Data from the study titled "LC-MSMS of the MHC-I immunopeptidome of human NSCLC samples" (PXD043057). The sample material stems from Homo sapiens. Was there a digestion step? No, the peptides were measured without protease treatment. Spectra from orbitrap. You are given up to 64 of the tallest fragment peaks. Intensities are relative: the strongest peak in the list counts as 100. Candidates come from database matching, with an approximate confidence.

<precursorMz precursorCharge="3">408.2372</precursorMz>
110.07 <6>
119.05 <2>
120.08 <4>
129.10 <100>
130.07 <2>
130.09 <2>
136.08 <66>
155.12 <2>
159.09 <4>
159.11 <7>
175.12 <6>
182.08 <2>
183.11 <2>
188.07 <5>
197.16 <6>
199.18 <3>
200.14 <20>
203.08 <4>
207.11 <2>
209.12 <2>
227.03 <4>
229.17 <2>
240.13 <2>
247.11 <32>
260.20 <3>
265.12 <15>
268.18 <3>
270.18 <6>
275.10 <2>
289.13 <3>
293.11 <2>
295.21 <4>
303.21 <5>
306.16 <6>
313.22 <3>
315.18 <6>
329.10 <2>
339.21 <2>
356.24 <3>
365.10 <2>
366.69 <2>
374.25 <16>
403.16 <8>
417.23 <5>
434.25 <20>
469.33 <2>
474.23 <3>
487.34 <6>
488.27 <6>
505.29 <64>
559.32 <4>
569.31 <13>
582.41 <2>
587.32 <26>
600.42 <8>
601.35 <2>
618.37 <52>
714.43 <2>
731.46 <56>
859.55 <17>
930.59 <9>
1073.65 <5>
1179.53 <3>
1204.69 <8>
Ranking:
1) EYAKLLAKRM | 0.99
Chemical formula: C55H95N15O14S
Calculated monoisotopic mass: 1221.6904 Da
Error: -0.5 ppm
Intensity explained: 57%
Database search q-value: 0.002
Peak assignments:
110.07 <6> (none)
119.05 <2> (none)
120.08 <4> (none)
129.10 <100> (none)
130.07 <2> (none)
130.09 <2> (none)
136.08 <66> (immonium Y)
155.12 <2> (none)
159.09 <4> (none)
159.11 <7> (none)
175.12 <6> (none)
182.08 <2> (none)
183.11 <2> (none)
188.07 <5> (none)
197.16 <6> (none)
199.18 <3> (none)
200.14 <20> (int(AK))
203.08 <4> (none)
207.11 <2> (none)
209.12 <2> (y3-NH3++)
227.03 <4> (none)
229.17 <2> (none)
240.13 <2> (none)
247.11 <32> (none)
260.20 <3> (none)
265.12 <15> (a2)
268.18 <3> (none)
270.18 <6> (none)
275.10 <2> (b2-H2O)
289.13 <3> (y2-NH3)
293.11 <2> (b2)
295.21 <4> (none)
303.21 <5> (none)
306.16 <6> (y2)
313.22 <3> (int(AKL))
315.18 <6> (none)
329.10 <2> (none)
339.21 <2> (none)
356.24 <3> (int(AKR))
365.10 <2> (none)
366.69 <2> (none)
374.25 <16> (none)
403.16 <8> (none)
417.23 <5> (y3-NH3)
434.25 <20> (y3)
469.33 <2> (int(LAKR))
474.23 <3> (b4-H2O)
487.34 <6> (none)
488.27 <6> (y4-NH3)
505.29 <64> (y4)
559.32 <4> (none)
569.31 <13> (none)
582.41 <2> (none)
587.32 <26> (b5-H2O)
600.42 <8> (none)
601.35 <2> (y5-NH3)
618.37 <52> (y5)
714.43 <2> (y6-NH3)
731.46 <56> (y6)
859.55 <17> (y7)
930.59 <9> (y8)
1073.65 <5> (b9)
1179.53 <3> (none)
1204.69 <8> (none)